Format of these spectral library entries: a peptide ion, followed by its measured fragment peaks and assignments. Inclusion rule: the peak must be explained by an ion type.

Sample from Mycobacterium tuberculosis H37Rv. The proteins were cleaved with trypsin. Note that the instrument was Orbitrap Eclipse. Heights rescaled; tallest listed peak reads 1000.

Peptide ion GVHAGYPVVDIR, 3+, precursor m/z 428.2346
110.071=122 <imm H>
129.102=77 <a2>
136.076=191 <imm Y>
158.093=54 <y1-NH3>
175.119=267 <y1>
271.174=47 <y2-NH3>
276.145=46 <b3-H2O>
288.203=1000 <y2>
294.155=71 <b3>
341.670=77 <b7^2>
403.230=141 <y3>
422.215=163 <b5>
502.298=374 <y4>
557.284=147 <a6>
585.279=440 <b6>
601.366=146 <y5>
Estimated confidence: 0.99

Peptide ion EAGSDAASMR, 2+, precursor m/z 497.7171
117.065=144 <int GS-CO>
127.050=65 <int GS-H2O>
145.060=59 <int GS>
158.093=71 <y1-NH3>
173.092=416 <a2>
175.119=280 <y1>
183.076=461 <b2-H2O>
201.086=87 <b2>
203.066=78 <int SD>
306.159=77 <y2>
327.129=127 <b4-H2O>
331.126=87 <int AGSD>
376.164=67 <y3-NH3>
393.192=578 <y3>
442.158=224 <b5-H2O>
464.230=780 <y4>
535.266=1000 <y5>
650.295=693 <y6>
737.334=198 <y7>
776.331=72 <y8-H2O>
794.347=876 <y8>
Estimated confidence: 0.99

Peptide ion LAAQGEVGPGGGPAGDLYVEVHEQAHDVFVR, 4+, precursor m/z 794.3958
120.081=195 <imm F>
136.075=343 <imm Y>
157.133=174 <a2>
175.119=282 <y1>
185.129=285 <b2>
269.125=144 <int GPGG>
341.146=206 <int PAGD>
384.226=118 <b4>
520.326=257 <y4>
522.268=176 <y13^3>
570.292=180 <b6>
619.308=372 <y10^2>
635.346=146 <y5>
668.841=320 <y11^2>
669.351=402 <b7>
708.365=131 <b8-H2O>
726.374=217 <b8>
727.699=376 <y19^3>
733.366=298 <y12^2>
746.702=160 <y20^3>
772.404=262 <y6>
782.900=496 <y13^2>
817.070=734 <y23^3>
836.077=593 <y24^3>
843.448=258 <y7>
847.414=196 <b26^3>
864.430=816 <y14^2>
920.438=173 <b11-NH3>
920.974=281 <y15^2>
971.503=320 <y8>
976.490=122 <b12-H2O>
977.469=455 <b12-NH3>
978.475=599 <y16^2>
994.495=388 <b12>
1006.997=1000 <y17^2>
1042.511=452 <y18^2>
1091.041=568 <y19^2>
1100.550=319 <y9>
1119.553=179 <y20^2>
1148.062=124 <y21^2>
1176.572=305 <y22^2>
1237.607=395 <y10>
1253.603=185 <y24^2>
1465.703=115 <y12>
Estimated confidence: 0.99

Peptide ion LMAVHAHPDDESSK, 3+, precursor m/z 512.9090
110.071=564 <imm H>
129.102=458 <y1-H2O>
130.086=154 <y1-NH3>
147.112=288 <y1>
217.137=592 <a2>
234.146=216 <y2>
308.173=359 <int AVH>
379.208=256 <int AVHA>
450.217=192 <y4>
561.745=391 <y10^2>
646.797=535 <y12^2>
712.308=189 <y13^2>
777.327=1000 <y7>
914.381=284 <y8>
985.421=384 <y9>
Estimated confidence: 0.99